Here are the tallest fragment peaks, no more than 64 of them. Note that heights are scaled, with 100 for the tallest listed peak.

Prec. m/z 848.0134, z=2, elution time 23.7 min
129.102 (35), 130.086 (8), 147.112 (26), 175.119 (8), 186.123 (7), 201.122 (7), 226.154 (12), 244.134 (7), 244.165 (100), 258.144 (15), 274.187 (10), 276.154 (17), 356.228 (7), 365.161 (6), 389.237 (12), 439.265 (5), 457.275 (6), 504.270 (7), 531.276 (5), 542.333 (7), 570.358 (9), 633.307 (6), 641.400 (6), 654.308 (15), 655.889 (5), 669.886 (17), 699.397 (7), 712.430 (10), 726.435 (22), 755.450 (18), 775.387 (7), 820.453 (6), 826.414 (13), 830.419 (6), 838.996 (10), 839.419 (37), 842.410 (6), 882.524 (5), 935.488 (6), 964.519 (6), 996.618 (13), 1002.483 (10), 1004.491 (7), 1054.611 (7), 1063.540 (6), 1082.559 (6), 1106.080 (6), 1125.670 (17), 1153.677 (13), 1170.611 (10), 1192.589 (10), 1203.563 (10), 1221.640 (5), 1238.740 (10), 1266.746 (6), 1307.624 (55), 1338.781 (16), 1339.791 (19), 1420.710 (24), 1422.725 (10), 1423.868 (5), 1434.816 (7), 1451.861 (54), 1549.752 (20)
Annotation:
147.112,y1
244.165,y2
542.333,y6
641.400,y7
996.618,y10
1125.670,y11
1238.740,y12
1339.791,y13
755.450,y15²⁺
186.123,b2
356.228,b4
457.275,b5
570.358,b6
699.397,b7
1054.611,b10
1153.677,b11
1338.781,b14
669.886,b14²⁺
1451.861,b15
726.435,b15²⁺
129.102,y1-H2O
130.086,y1-NH3
226.154,y2-H2O
439.265,b5-H2O
1434.816,b15-NH3
1423.868,a15
838.996,p-H2O²⁺
Peptide call: GKGLTIENKIVGGAIPK (high)
Mods: none
Elemental formula: C76H135N21O22
Calculated monoisotopic mass: 1694.0091 Da
Matched intensity: 53%
Bond coverage: 10 of 16
From protein: Elongation factor G (fusA, B2UMU2)
Precursor neutral mass: 1694.012 Da
Another precursor seems to contribute: TSSLFRGVSQEDIEK [z=2] - y2 276.154, y3 389.237, y5 633.307, b9 935.488, y9 1004.491, b11 1192.589, b12 1307.624, b13 1420.710, b14 1549.752

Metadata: The biological source of the sample is Akkermansia muciniphila ATCC BAA-835. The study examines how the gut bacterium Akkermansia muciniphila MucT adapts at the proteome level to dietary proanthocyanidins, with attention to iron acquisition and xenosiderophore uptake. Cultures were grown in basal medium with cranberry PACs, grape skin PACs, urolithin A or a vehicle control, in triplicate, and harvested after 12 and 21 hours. The sample: strain: MucT (ATCC BAA-835); material: cells; medium: basal medium; treatment: vehicle control; time: 12 h. For digestion, trypsin was used. How were the spectra acquired? On Orbitrap Exploris 480, using HCD.